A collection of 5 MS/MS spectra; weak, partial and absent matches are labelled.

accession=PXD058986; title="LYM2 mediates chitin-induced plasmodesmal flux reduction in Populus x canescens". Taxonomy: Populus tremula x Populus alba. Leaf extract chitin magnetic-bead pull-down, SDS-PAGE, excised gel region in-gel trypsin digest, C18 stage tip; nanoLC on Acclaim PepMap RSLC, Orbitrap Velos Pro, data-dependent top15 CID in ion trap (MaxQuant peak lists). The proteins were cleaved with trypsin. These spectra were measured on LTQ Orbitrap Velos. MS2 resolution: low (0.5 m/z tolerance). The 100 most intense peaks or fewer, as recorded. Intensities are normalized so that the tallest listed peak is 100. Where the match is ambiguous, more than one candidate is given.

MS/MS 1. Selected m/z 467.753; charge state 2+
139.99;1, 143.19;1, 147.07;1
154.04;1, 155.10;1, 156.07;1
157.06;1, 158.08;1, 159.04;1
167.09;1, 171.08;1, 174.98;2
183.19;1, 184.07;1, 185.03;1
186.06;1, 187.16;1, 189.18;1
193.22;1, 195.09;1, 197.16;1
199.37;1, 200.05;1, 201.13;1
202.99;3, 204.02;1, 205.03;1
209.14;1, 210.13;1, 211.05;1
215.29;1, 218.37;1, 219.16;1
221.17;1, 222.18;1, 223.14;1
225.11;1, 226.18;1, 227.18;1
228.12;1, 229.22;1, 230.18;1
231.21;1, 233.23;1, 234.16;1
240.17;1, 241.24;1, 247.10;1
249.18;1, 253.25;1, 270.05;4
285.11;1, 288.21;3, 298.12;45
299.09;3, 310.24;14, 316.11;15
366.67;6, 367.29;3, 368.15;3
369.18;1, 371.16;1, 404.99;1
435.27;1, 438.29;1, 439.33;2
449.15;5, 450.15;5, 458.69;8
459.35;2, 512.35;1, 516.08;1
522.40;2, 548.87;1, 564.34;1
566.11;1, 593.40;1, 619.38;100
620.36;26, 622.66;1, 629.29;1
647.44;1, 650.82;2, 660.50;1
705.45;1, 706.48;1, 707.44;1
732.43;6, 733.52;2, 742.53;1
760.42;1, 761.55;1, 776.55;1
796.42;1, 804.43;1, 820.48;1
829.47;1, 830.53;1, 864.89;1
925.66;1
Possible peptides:
#1 DSLPSFIR - confident
Measured neutral mass: 933.491 Da
Matched peaks: y5+ 619.38, y5++ 310.24, y6++ 366.67, b2+ 202.99, b3+ 316.11, y2-H2O+ 270.05, b3-H2O+ 298.12, p-H2O++ 458.69, y5+ isotope 620.36

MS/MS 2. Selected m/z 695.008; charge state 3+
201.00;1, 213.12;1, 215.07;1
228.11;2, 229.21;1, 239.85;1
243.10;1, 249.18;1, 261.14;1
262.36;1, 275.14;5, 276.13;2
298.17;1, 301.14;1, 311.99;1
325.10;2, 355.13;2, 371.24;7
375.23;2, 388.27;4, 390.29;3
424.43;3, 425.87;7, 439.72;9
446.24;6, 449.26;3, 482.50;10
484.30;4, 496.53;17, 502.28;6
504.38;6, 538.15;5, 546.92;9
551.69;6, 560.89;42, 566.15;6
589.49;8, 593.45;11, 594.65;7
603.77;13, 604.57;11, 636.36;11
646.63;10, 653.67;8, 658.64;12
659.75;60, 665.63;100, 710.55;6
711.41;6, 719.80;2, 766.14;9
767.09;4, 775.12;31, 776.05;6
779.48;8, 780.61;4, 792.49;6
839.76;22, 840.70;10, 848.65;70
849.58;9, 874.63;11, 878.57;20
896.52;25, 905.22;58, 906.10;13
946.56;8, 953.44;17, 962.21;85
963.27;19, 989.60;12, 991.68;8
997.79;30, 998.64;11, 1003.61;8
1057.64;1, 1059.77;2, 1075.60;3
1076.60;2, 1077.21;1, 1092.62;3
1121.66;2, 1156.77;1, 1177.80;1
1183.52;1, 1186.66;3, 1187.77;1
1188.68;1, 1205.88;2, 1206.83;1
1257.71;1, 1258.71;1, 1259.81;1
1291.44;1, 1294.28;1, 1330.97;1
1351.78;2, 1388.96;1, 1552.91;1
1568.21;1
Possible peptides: none found
Measured neutral mass: 2082.002 Da

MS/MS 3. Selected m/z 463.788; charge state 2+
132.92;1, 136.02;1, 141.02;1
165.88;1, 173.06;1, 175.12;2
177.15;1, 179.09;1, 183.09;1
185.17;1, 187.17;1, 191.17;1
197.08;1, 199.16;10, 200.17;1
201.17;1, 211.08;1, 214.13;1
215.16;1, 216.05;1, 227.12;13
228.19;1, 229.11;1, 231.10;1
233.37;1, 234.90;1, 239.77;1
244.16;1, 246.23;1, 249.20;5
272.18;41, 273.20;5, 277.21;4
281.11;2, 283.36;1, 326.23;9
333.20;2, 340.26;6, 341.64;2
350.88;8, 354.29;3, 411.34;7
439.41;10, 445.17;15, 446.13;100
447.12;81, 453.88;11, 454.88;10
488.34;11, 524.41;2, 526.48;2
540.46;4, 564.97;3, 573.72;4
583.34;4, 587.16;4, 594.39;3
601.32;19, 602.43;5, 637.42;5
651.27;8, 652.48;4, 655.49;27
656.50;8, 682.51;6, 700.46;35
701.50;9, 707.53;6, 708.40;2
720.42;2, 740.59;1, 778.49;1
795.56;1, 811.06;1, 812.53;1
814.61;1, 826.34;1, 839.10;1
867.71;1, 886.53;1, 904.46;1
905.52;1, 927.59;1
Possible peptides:
#1 LLVLTDPR - probable
Measured neutral mass: 925.561 Da
Matched peaks: y2+ 272.18, y4+ 488.34, y5+ 601.32, y6+ 700.46, y6++ 350.88, b2+ 227.12, b3+ 326.23, b4+ 439.41, b5+ 540.46, b6+ 655.49, y5-H2O+ 583.34, y6-H2O+ 682.51, b6-H2O+ 637.42, a2+ 199.16, a4+ 411.34, y5+ isotope 602.43, b6+ isotope 656.50, y6+ isotope 701.50

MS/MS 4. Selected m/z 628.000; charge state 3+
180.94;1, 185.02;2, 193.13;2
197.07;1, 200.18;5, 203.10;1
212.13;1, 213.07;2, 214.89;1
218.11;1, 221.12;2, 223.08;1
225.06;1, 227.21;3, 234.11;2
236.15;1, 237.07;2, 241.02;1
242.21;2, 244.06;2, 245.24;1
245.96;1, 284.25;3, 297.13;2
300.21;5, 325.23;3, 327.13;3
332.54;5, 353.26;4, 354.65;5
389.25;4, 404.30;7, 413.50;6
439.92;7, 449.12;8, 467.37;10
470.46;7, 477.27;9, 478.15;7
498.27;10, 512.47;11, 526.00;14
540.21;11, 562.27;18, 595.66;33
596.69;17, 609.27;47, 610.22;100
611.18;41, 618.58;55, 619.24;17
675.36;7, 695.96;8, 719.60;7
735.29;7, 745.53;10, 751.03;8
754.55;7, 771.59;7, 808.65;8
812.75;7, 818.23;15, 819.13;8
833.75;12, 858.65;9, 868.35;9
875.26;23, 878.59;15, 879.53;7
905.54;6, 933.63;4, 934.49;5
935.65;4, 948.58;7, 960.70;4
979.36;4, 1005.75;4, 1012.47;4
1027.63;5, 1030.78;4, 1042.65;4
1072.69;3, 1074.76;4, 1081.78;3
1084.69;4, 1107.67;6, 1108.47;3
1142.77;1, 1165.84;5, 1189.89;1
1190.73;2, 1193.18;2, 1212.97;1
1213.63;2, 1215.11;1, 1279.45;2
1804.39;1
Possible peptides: not identified
Measured neutral mass: 1880.978 Da

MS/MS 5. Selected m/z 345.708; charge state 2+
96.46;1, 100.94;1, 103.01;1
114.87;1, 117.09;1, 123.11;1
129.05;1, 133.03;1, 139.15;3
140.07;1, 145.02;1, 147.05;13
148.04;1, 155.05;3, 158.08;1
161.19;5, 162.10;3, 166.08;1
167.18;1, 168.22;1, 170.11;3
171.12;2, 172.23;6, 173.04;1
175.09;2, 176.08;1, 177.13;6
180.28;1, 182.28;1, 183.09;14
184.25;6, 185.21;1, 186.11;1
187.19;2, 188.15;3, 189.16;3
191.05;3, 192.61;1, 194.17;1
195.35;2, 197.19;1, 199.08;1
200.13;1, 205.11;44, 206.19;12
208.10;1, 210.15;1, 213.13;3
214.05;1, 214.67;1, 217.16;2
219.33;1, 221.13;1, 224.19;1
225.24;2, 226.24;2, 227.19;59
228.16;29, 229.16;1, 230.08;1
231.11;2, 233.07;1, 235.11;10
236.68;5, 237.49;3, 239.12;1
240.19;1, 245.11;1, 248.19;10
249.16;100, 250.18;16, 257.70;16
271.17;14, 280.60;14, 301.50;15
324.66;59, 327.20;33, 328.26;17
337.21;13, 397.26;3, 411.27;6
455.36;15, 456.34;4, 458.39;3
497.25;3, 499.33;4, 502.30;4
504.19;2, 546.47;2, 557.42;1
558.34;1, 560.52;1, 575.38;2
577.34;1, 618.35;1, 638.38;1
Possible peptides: no confident match
Measured neutral mass: 689.401 Da